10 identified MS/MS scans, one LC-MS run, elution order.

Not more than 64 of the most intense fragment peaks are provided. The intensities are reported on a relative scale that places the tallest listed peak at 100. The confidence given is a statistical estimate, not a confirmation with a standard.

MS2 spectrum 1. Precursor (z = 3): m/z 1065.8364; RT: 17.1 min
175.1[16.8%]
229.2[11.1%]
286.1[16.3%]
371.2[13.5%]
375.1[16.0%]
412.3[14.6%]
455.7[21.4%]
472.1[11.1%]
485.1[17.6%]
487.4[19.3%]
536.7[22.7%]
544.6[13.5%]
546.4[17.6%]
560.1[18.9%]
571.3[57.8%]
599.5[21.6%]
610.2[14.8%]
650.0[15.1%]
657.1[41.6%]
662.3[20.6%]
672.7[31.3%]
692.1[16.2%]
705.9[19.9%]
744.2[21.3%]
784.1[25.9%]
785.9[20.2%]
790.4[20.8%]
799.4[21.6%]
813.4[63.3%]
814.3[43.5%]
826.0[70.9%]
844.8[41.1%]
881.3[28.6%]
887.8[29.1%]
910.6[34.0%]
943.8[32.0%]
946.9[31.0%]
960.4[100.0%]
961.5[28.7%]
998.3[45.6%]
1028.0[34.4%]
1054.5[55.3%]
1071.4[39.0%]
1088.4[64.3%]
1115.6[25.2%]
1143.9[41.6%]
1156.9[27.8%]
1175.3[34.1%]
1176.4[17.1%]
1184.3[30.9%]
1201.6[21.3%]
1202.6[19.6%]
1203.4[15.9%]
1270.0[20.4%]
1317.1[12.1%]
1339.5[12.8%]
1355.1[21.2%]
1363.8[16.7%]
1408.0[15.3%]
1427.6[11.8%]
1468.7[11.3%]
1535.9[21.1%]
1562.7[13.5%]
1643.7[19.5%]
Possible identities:
1. ITQQGERPPPTTTQDDNDIQGGGGQNDISR 90%
Peak identities: 175.1 [y1], 375.1 [y3], 455.7 [b8^2], 657.1 [b6], 813.4 [b7], 826.0 [b15^2], 910.6 [b8], 960.4 [y10], 961.5 [y10+i], 998.3 [b18^2], 1054.5 [b19^2], 1071.4 [y11-17], 1088.4 [y11], 1143.9 [y22^2], 1175.3 [b22^2], 1201.6 [y12], 1202.6 [y12+i], 1270.0 [y24^2], 1427.6 [y27^2], 1535.9 [b14], 1643.7 [y16-17]

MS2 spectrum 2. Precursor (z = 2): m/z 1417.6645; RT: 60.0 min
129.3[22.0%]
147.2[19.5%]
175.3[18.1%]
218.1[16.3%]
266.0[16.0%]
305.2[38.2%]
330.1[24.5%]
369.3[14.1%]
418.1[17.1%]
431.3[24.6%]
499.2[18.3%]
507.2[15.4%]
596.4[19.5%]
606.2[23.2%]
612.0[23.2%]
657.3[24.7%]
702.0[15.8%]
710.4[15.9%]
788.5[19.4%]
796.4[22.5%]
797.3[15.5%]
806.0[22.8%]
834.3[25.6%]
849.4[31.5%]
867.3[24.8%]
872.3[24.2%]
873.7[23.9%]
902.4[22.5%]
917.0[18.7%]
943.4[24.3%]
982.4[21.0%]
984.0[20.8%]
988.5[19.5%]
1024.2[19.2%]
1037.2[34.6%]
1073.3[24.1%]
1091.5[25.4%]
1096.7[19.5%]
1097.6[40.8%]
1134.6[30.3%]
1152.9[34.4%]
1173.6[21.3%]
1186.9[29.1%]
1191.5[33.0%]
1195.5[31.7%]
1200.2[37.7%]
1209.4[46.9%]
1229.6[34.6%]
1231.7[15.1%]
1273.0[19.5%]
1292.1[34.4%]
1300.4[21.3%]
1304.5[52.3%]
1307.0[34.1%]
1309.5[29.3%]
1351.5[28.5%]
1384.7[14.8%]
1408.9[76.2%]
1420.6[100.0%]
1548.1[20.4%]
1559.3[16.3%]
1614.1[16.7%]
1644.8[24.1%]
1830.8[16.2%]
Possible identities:
1. VETFFKDDANHDPQWSEEQLISAK 99%
Peak identities: 147.2 [y1], 218.1 [y2], 305.2 [y3], 330.1 [b3], 418.1 [y4], 606.2 [b5-18], 710.4 [b12^2], 788.5 [y7], 834.3 [y14^2], 849.4 [b7-18], 867.3 [b7], 982.4 [b8], 1152.9 [b19^2], 1173.6 [y10-17], 1209.4 [b20^2], 1304.5 [b11], 1408.9 [p-18^2], 1644.8 [b14], 1830.8 [b15]

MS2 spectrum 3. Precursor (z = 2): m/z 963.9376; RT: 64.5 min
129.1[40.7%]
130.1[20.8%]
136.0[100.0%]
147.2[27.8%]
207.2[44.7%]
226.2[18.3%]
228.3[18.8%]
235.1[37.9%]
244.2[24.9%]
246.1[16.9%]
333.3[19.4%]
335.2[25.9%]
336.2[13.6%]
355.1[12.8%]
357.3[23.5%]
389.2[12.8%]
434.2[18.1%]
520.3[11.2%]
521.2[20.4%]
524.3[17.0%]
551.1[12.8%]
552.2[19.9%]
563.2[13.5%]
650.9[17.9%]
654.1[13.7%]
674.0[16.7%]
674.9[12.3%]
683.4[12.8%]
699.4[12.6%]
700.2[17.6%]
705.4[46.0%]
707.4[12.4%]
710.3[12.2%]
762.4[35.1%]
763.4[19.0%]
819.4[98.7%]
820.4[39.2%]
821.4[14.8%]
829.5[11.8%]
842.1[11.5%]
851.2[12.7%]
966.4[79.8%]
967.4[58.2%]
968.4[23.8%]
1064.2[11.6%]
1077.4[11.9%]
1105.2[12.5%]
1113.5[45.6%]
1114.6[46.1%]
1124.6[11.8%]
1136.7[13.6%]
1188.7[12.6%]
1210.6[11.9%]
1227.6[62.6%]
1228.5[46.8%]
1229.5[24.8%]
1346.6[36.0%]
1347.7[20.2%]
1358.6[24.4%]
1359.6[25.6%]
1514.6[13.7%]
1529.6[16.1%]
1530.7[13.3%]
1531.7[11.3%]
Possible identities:
1. AYYGNMNFFGGPSSTSVK 99%
Peak identities: 129.1 [y1-18], 136.0 [Imm-Y], 147.2 [y1], 207.2 [a2], 228.3 [y2-18], 235.1 [b2], 246.1 [y2], 333.3 [y3], 434.2 [y4], 521.2 [y5], 551.1 [b5-18], 552.2 [b5-17], 700.2 [b6], 705.4 [y7], 762.4 [y8], 763.4 [y8+i], 819.4 [y9], 820.4 [y9+i], 966.4 [y10], 967.4 [y10+i], 1113.5 [y11], 1227.6 [y12], 1228.5 [y12+i], 1358.6 [y13], 1359.6 [y13+i], 1529.6 [y15], 1530.7 [y15+i]

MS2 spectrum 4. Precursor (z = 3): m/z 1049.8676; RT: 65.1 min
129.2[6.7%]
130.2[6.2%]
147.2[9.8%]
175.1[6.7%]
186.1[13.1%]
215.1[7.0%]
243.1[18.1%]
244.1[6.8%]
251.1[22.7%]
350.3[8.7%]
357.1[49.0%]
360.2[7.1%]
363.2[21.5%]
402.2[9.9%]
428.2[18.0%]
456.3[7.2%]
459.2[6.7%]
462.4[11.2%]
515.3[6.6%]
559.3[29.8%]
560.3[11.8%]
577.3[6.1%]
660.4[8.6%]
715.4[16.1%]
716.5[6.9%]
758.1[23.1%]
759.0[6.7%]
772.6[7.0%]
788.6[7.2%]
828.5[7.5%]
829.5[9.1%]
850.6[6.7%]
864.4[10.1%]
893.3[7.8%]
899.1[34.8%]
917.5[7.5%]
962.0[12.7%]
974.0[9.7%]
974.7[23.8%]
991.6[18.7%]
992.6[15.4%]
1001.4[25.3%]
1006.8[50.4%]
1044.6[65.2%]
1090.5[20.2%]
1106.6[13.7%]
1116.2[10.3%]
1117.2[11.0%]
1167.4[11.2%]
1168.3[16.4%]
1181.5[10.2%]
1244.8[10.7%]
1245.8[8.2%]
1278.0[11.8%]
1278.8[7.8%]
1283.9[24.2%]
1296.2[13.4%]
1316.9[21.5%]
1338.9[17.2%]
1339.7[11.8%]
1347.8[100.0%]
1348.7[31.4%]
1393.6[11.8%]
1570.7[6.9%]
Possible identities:
1. M[Oxidation]PCTEDYLSLILNRLCVLHEKTPVSEK 90%
Peak identities: 129.2 [y1-18], 147.2 [y1], 363.2 [y3], 459.2 [y8^2], 462.4 [y4], 559.3 [y5], 560.3 [y5+i], 660.4 [y6], 788.6 [y7], 917.5 [y8], 1001.4 [b26^3], 1090.5 [y19^2], 1116.2 [b19^2], 1244.8 [b21^2], 1393.6 [b24^2]

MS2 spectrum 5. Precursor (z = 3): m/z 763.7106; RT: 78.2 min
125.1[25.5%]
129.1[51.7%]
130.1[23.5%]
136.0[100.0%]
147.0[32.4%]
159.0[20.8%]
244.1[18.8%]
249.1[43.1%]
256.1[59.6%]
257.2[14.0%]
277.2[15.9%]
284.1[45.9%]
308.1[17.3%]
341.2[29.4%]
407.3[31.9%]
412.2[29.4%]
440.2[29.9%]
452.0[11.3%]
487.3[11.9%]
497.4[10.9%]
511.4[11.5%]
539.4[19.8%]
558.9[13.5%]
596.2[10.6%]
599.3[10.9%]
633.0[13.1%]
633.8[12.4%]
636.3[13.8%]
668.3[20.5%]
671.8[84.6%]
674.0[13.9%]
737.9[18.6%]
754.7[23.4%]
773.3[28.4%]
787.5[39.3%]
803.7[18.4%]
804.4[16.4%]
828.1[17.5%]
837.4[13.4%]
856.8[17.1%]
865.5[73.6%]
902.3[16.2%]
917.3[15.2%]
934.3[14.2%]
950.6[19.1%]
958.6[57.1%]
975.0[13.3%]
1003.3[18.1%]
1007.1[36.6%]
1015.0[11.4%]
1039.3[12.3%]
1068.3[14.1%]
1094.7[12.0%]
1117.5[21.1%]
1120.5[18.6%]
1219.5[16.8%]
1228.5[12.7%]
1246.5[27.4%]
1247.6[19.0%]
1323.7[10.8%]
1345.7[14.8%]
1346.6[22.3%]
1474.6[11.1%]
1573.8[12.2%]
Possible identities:
1. LYPWGVVEVENTEHNDFLK 99%
Peak identities: 129.1 [y1-18], 136.0 [Imm-Y], 147.0 [y1], 159.0 [Imm-W], 249.1 [a2], 277.2 [b2], 407.3 [y3], 599.3 [b5-18], 636.3 [y5], 671.8 [y17^3], 737.9 [y12^2], 773.3 [y6], 787.5 [y13^2], 865.5 [y15^2], 902.3 [y7], 958.6 [y16^2], 1007.1 [y17^2], 1117.5 [y9], 1228.5 [y10-18], 1246.5 [y10], 1247.6 [y10+i], 1345.7 [y11], 1474.6 [y12], 1573.8 [y13]

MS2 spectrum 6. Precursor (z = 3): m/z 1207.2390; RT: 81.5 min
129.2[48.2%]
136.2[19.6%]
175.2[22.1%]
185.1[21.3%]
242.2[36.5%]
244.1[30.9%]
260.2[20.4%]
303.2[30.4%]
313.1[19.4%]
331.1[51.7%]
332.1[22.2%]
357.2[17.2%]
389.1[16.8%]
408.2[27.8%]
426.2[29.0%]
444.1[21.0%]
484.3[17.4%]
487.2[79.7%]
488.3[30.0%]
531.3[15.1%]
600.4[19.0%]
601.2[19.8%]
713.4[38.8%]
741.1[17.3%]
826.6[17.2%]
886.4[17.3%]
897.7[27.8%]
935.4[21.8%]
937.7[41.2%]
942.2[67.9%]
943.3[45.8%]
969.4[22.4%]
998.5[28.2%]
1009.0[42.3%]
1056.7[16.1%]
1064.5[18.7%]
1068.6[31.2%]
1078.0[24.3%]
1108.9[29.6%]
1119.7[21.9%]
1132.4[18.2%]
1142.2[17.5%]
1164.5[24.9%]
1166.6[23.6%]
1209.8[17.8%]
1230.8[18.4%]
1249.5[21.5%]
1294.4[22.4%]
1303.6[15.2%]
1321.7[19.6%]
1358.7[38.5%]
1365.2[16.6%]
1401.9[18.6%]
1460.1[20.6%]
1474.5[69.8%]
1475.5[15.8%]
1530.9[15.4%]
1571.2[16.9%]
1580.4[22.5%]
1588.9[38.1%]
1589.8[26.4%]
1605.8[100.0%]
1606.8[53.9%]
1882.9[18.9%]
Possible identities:
1. TTGAITECQEQEDAFLPHSSGGGNYEAILLPQSR 90%
Peak identities: 136.2 [Imm-Y], 175.2 [y1], 185.1 [b2-18], 242.2 [b3-18], 244.1 [y4^2 or y2-18], 260.2 [b3], 313.1 [b4-18], 331.1 [b4], 357.2 [y6^2], 389.1 [b8^2], 426.2 [b5-18], 444.1 [b5], 487.2 [y4], 488.3 [y4+i], 600.4 [y5], 713.4 [y6], 826.6 [y7], 897.7 [y8], 942.2 [y18^2], 998.5 [y19^2], 1064.5 [b20-18^2], 1303.6 [y11], 1588.9 [y29^2], 1882.9 [y18]

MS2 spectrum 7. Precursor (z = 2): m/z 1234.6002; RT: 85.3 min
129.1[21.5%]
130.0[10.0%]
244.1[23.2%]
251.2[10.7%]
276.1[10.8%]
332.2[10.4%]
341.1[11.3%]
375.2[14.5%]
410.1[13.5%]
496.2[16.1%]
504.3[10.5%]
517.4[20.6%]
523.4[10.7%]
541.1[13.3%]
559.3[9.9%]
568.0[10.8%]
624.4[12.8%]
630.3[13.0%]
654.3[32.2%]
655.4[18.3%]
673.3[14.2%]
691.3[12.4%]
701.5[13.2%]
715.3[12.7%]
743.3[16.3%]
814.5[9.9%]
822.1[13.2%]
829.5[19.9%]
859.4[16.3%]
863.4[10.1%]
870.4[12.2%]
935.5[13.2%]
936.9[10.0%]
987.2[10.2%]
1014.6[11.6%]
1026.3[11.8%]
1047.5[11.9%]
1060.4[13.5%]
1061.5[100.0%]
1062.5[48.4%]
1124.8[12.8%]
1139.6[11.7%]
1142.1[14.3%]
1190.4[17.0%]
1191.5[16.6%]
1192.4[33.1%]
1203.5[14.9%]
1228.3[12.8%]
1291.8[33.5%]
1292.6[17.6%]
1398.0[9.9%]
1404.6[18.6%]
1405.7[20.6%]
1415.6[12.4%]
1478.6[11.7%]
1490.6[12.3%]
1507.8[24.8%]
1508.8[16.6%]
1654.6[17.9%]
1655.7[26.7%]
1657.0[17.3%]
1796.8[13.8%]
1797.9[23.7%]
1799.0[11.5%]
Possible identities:
1. LASGETIAAFCLTEPTSGSDAASIR 99%
Peak identities: 244.1 [a3], 375.2 [y3], 517.4 [y5], 541.1 [b6-18], 559.3 [b6], 654.3 [b7-18], 715.3 [a8], 743.3 [b8], 814.5 [b9], 863.4 [y9], 1061.5 [y11], 1062.5 [y11+i], 1190.4 [y12], 1291.8 [y13], 1292.6 [y13+i], 1404.6 [y14], 1490.6 [y15-17], 1507.8 [y15], 1508.8 [y15+i], 1654.6 [y16], 1796.8 [y18]

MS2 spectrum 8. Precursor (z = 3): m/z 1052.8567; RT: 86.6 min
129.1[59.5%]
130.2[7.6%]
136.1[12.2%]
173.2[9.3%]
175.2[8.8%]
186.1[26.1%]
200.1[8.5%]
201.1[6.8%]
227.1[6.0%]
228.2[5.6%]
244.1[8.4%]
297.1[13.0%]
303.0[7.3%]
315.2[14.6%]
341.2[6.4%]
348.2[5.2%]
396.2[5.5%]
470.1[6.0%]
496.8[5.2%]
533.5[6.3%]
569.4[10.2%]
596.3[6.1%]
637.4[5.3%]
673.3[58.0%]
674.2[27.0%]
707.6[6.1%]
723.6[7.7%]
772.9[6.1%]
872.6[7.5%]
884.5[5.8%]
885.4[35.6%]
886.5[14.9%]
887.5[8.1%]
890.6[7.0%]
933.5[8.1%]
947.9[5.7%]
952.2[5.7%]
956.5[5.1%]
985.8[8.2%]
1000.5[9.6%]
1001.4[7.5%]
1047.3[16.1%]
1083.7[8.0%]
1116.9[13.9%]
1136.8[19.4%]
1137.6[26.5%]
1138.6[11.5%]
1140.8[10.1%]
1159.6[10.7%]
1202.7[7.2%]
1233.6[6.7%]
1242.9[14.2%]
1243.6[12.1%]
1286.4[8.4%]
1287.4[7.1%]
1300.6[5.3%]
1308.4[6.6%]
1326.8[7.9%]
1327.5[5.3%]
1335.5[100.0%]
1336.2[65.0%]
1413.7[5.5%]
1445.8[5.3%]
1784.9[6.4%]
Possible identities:
1. [Acetyl]-MEGKPGLQTVYQAVQALYHDPDPSGKER 90%
Peak identities: 136.1 [Imm-Y], 175.2 [y1], 303.0 [b2], 470.1 [b4-18], 569.4 [y10^2], 673.3 [y6], 674.2 [y6+i], 707.6 [y12^2], 723.6 [b13^2], 772.9 [b14^2], 872.6 [b16^2], 885.4 [y8], 886.5 [y8+i], 933.5 [y25^3], 1000.5 [y9], 1001.4 [y9+i], 1083.7 [b10], 1136.8 [b20^2], 1137.6 [y10 or y20^2], 1233.6 [b22-18^2], 1242.9 [b22^2], 1286.4 [y23^2], 1300.6 [y11], 1335.5 [y24^2], 1413.7 [y12], 1445.8 [b13]

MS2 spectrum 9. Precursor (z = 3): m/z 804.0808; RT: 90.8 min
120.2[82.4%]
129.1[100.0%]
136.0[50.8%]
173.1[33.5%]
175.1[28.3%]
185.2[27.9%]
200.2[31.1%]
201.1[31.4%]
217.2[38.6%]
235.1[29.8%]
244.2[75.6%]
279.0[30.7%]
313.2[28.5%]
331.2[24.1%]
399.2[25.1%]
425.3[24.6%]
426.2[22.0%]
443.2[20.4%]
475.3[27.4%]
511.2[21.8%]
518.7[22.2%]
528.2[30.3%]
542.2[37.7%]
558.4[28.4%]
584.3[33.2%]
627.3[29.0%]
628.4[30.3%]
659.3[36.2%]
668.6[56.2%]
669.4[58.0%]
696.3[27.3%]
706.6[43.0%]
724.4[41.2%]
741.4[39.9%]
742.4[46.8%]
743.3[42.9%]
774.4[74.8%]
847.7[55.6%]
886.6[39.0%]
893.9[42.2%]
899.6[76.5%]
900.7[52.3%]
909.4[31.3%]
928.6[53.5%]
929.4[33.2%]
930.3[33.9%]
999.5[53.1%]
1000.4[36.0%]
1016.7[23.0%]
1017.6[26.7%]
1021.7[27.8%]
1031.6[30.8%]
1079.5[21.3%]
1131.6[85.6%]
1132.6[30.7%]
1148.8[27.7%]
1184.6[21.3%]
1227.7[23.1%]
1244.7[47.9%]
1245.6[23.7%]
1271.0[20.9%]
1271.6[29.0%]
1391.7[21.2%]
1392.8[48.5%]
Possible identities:
1. MPVGNIEINSENLAELQNSLPK 90%
Peak identities: 129.1 [y1-18], 201.1 [a2], 244.2 [y2], 558.4 [y5], 706.6 [b13^2], 741.4 [b7], 742.4 [b14^2], 928.6 [y8], 929.4 [y8+i], 999.5 [y9], 1000.4 [y9+i], 1184.6 [b11]

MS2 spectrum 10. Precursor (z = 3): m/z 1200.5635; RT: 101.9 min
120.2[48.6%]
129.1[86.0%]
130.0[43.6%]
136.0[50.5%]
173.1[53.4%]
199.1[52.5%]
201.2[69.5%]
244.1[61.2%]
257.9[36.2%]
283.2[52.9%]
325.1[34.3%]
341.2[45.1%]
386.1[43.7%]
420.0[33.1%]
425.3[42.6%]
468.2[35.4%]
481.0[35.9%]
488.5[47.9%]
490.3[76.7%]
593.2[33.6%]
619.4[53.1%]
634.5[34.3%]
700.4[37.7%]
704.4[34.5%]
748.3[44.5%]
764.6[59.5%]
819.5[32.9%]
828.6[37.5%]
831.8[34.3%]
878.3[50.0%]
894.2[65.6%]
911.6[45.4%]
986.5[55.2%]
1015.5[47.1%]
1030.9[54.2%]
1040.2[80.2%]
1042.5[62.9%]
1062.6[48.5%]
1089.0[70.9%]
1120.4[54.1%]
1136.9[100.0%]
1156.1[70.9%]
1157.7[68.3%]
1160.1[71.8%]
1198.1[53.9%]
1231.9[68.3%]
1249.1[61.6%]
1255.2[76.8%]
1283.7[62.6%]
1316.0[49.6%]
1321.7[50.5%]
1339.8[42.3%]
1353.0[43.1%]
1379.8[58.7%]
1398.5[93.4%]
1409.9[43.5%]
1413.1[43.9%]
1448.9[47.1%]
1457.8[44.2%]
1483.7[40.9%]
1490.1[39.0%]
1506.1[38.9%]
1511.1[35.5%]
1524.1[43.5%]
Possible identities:
1. SLALTLEKETAQLEQVFGNEDNEYEEESPMR 90%
Peak identities: 120.2 [Imm-F], 136.0 [Imm-Y], 173.1 [a2], 201.2 [b2], 244.1 [a3], 490.3 [y4], 619.4 [y5], 748.3 [y6], 764.6 [b14^2 or y12^2], 828.6 [b15^2], 878.3 [b16^2], 1157.7 [b11], 1283.7 [y10], 1398.5 [y11]

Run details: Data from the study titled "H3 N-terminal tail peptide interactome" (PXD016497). Source species: Xenopus laevis. Recorded for this sample: material: egg extract; extract: biotinylated H3.3 N-terminal tail peptide pull-down, streptavidin beads. The proteins had been digested by trypsin. How were the spectra acquired? On Orbitrap Fusion, using HCD. Fragments were measured at unit resolution, so match them within 0.5 m/z.